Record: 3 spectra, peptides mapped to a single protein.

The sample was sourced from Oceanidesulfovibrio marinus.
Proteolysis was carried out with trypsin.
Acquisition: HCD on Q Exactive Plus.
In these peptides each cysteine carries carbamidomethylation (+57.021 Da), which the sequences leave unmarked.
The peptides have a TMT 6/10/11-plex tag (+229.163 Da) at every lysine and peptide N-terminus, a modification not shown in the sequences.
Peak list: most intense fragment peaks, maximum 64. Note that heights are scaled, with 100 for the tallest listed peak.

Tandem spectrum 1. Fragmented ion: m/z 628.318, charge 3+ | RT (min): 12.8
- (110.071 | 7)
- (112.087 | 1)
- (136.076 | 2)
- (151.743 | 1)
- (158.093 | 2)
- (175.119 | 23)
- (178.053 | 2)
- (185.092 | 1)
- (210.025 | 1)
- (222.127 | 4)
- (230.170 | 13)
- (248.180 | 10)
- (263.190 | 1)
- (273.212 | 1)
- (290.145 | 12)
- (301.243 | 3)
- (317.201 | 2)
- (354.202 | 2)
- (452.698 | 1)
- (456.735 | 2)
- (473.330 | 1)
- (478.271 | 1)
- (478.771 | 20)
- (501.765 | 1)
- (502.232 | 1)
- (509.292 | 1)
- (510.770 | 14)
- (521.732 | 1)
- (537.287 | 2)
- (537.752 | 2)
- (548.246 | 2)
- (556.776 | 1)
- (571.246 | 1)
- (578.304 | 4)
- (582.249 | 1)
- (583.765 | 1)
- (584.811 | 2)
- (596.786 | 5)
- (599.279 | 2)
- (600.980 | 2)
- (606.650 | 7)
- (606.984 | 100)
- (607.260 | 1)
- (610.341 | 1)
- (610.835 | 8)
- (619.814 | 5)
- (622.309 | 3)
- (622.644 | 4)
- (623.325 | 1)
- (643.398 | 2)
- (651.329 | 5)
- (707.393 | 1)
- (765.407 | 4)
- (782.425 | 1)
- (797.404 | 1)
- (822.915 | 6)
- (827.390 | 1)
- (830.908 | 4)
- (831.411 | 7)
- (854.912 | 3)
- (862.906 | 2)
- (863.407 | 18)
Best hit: SGYNPDKPM(ox)EDR (98%)
Interpreted peaks:
| m/z | ion |
|---|---|
| 112.087 | Imm-R-NH3 |
| 136.076 | Imm-Y |
| 158.093 | y1-NH3 |
| 175.119 | y1 |
| 230.170 | tag ion |
| 290.145 | y2 |
| 317.201 | b1 |
| 478.771 | y6-CH4SO++ |
| 501.765 | y6-H2O++ |
| 509.292 | a3 |
| 510.770 | y6++ |
| 537.287 | b3 |
| 599.279 | y5-CH4SO |
| 606.984 | p-CH4SO+++ |
| 610.835 | b7++ |
| 622.309 | p-H2O+++ |
| 622.644 | p-NH3+++ |
| 651.329 | b4 |
| 797.404 | b10++ |
| 854.912 | b11++ |
| 863.407 | b6 |

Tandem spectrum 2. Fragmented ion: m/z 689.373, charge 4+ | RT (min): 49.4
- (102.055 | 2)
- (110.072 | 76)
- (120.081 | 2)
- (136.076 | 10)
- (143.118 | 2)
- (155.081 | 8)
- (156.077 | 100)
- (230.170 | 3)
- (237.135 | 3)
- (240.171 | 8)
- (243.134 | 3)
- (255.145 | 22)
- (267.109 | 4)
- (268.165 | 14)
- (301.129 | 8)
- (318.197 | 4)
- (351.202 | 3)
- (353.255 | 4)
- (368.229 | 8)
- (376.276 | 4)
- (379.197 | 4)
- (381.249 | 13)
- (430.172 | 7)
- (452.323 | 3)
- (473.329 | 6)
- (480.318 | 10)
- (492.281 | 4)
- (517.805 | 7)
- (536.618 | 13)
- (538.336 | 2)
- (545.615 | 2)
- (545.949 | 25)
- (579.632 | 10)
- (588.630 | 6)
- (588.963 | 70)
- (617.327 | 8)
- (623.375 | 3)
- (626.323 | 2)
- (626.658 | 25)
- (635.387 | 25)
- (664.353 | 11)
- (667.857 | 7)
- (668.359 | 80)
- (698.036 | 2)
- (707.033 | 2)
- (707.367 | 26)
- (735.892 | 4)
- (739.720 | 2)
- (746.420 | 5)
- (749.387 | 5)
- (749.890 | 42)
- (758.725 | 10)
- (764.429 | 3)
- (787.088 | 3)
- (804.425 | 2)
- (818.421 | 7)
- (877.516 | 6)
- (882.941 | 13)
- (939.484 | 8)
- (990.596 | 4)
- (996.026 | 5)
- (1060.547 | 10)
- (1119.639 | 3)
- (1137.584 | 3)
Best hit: KNFGEWDYHEILEPGILVH (99%)
Interpreted peaks:
| m/z | ion |
|---|---|
| 102.055 | Imm-E |
| 110.072 | Imm-H |
| 120.081 | Imm-F |
| 136.076 | Imm-Y |
| 155.081 | internal PG |
| 156.077 | y1 |
| 230.170 | tag ion |
| 237.135 | y2-H2O |
| 243.134 | internal EI |
| 255.145 | y2 |
| 267.109 | internal HE |
| 268.165 | internal PGI |
| 301.129 | internal YH |
| 318.197 | y6++ |
| 368.229 | y3 |
| 381.249 | internal PGIL |
| 430.172 | internal YHE |
| 480.318 | internal PGILV |
| 517.805 | b5++ |
| 538.336 | y5 |
| 545.949 | b9+++ |
| 588.963 | b10+++ |
| 626.658 | b11+++ |
| 635.387 | y6 |
| 664.353 | b12+++ |
| 668.359 | b7++ |
| 707.367 | b13+++ |
| 739.720 | b14+++ |
| 746.420 | y7-H2O |
| 749.890 | b8++ |
| 758.725 | b15+++ |
| 764.429 | y7 |
| 818.421 | b9++ |
| 877.516 | y8 |
| 882.941 | b10++ |
| 939.484 | b11++ |
| 990.596 | y9 |
| 996.026 | b12++ |
| 1060.547 | b13++ |
| 1119.639 | y10 |
| 1137.584 | b15++ |

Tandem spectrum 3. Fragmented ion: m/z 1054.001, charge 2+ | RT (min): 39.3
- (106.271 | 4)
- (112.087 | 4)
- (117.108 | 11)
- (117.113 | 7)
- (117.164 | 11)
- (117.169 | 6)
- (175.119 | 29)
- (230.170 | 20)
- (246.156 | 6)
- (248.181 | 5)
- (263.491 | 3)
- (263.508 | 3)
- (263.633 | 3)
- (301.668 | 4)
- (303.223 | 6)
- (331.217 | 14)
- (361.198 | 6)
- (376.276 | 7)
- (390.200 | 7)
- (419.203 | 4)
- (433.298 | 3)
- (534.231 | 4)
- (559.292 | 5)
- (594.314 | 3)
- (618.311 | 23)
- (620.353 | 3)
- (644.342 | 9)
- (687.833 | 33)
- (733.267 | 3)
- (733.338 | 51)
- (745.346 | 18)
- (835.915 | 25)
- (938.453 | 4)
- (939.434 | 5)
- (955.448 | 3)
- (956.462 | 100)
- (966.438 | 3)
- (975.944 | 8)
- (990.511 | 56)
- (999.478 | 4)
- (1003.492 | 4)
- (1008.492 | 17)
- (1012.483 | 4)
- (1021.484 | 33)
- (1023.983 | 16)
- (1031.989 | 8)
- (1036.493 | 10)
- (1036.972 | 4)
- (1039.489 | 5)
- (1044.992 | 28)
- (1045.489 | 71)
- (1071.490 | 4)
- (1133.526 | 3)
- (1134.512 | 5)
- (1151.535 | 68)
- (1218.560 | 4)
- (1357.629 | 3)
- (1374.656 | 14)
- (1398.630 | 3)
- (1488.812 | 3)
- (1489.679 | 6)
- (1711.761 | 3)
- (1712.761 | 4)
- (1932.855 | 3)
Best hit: CIDDFRDPAYYTWR (99%)
Interpreted peaks:
| m/z | ion |
|---|---|
| 112.087 | Imm-R-NH3 |
| 175.119 | y1 |
| 230.170 | tag ion |
| 361.198 | y2 |
| 390.200 | b1 |
| 419.203 | internal DFR |
| 534.231 | internal DDFR |
| 618.311 | b3 |
| 687.833 | y10++ |
| 733.338 | b4 |
| 745.346 | y11++ |
| 938.453 | y7-H2O |
| 939.434 | y7-NH3 |
| 956.462 | y7 |
| 1044.992 | p-H2O++ |
| 1045.489 | p-NH3++ |
| 1071.490 | y8 |
| 1133.526 | b7-H2O |
| 1134.512 | b7-NH3 |
| 1151.535 | b7 |
| 1357.629 | y10-NH3 |
| 1374.656 | y10 |
| 1489.679 | y11 |

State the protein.
Dissimilatory-type sulfite reductase subunit beta (dsrB, A0A6P1ZKV4).

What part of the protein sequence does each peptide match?
SGYNPDKPMEDR (6-17), KNFGEWDYHEILEPGILVH (36-54), CIDDFRDPAYYTWR (361-374).

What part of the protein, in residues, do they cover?
45 of its 386 residues (12%).